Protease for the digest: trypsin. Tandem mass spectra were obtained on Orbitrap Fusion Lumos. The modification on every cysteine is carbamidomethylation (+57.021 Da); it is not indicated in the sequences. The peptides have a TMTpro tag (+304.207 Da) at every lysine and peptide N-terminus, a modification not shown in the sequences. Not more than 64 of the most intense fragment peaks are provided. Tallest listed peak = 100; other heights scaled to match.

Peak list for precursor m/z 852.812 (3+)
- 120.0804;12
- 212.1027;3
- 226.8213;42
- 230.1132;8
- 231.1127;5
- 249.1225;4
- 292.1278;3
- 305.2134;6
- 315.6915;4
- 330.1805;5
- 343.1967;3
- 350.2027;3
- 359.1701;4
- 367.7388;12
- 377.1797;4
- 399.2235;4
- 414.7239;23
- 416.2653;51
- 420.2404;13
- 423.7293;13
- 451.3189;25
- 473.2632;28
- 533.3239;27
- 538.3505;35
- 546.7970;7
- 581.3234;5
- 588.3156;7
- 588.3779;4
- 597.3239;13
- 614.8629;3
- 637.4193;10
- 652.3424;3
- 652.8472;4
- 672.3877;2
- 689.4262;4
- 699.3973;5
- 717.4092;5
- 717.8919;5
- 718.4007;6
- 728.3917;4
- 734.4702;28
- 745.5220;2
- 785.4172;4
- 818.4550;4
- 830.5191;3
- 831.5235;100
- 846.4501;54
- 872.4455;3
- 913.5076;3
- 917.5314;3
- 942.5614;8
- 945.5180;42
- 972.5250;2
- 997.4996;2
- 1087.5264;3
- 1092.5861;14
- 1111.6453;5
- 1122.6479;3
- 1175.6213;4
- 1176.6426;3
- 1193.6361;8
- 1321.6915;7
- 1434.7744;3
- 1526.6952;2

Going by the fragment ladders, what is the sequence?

The precursor's neutral mass is 2555.414 Da, given m/z 852.812 and charge 3+.

y series, read from the C-terminus, beginning at water plus a proton (19.018):
y1 451.3189: +432.3011 = K(+304.21)
y2 538.3505: +87.0316 = S
y3 637.4193: +99.0688 = V
y4 734.4702: +97.0509 = P
y5 831.5235: +97.0533 = P
y7 1122.6479: +291.1244 = a gap that could be Q + Y
Mass difference, last y ion to MH+: 1433.77 = a gap of unknown composition

b series from the N-terminal end, starting value H+ (1.007):
b1 420.2404: +419.2331 = D with the terminal +304.21
b2 533.3239: +113.0835 = L/I
b4 717.4092: +184.0853 = a gap that could be P + S
b5 846.4501: +129.0409 = E
b6 945.5180: +99.0679 = V
b7 1092.5861: +147.0681 = F
b8 1193.6361: +101.0500 = T
b9 1321.6915: +128.0554 = Q
b10 1434.7744: +113.0829 = L/I

These singly charged ions give only part of the sequence: DL{184.0853}EVFTQL{291.1244}PPVSK. Each L may be isoleucine.

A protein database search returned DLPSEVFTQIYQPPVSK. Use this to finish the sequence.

PS weighs 184.085, for the gap of 184.0853.
YQ weighs 291.122, for the gap of 291.1244.
Total: 2555.413 Da calculated, 2555.414 Da from the precursor.

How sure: near certain, 99%
Ion assignments:
120.0804 immonium F
212.1027 internal TQ-H2O
230.1132 internal TQ
231.1127 internal FT-H2O
249.1225 internal FT
292.1278 internal YQ
305.2134 cleaved tag
343.1967 internal TQI
359.1701 internal FTQ-H2O
367.7388 y4^2+
377.1797 internal FTQ
416.2653 y5^2+
420.2404 b1
451.3189 y1
533.3239 b2
538.3505 y2
637.4193 y3
699.3973 b4-H2O
717.4092 b4
734.4702 y4
818.4550 a5
831.5235 y5
846.4501 b5
942.5614 y6-NH3
945.5180 b6
1092.5861 b7
1122.6479 y7
1175.6213 b8-H2O
1193.6361 b8
1321.6915 b9
1434.7744 b10